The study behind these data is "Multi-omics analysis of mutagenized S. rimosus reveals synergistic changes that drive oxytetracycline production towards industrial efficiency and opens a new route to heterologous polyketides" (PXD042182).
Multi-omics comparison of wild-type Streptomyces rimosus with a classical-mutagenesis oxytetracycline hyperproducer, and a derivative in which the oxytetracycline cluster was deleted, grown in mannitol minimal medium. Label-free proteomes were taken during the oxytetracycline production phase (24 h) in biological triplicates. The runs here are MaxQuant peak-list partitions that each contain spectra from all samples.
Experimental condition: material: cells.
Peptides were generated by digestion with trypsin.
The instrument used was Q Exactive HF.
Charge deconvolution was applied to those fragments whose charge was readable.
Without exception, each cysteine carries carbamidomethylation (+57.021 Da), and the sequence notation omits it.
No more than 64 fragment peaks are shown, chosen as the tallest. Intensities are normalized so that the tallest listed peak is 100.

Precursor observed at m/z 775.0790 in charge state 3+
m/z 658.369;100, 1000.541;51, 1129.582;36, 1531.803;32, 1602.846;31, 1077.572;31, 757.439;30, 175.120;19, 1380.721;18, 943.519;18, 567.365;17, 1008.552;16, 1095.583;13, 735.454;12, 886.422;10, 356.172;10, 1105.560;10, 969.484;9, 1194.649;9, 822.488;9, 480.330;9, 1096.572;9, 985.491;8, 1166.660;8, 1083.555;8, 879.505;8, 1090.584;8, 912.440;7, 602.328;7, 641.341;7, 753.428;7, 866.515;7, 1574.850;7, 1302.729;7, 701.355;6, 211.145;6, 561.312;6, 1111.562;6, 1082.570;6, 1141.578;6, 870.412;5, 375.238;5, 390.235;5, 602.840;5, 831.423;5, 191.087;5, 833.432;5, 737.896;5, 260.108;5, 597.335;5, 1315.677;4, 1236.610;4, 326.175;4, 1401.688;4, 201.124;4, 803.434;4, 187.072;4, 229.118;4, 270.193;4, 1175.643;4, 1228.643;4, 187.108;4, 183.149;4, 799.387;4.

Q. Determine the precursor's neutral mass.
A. Subtract 1.00728 from the m/z and multiply the result by 3: 2322.215 Da.

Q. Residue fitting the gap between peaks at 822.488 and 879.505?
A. A residue mass of 57.021, that of glycine (G), matches the observed gap of 57.017.

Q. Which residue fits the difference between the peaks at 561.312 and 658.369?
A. For a gap of 97.057, the match is proline (P), with residue mass 97.053.

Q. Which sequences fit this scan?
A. RLPISPASGESVEGWVPWSIR
Chance of being right: 0.99

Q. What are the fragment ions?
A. 175.120 -> y1; 183.149 -> internal LP-CO; 187.072 -> internal GE; 187.108 -> internal SV; 201.124 -> internal IS; 211.145 -> internal LP; 229.118 -> internal VE; 270.193 -> b2; 375.238 -> y3; 480.330 -> b4; 561.312 -> y4; 567.365 -> b5; 641.341 -> y5-NH3; 658.369 -> y5; 735.454 -> b7; 757.439 -> y6; 822.488 -> b8; 833.432 -> b16 2+; 879.505 -> b9; 943.519 -> y7; 1000.541 -> y8; 1008.552 -> b10; 1077.572 -> b11-H2O; 1095.583 -> b11; 1111.562 -> y9-H2O; 1129.582 -> y9; 1166.660 -> a12; 1194.649 -> b12; 1228.643 -> y10; 1315.677 -> y11; 1380.721 -> b14

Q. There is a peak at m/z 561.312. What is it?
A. What appears at m/z 561.312 is y4, namely the last 4 residues (WSIR), charge 1+.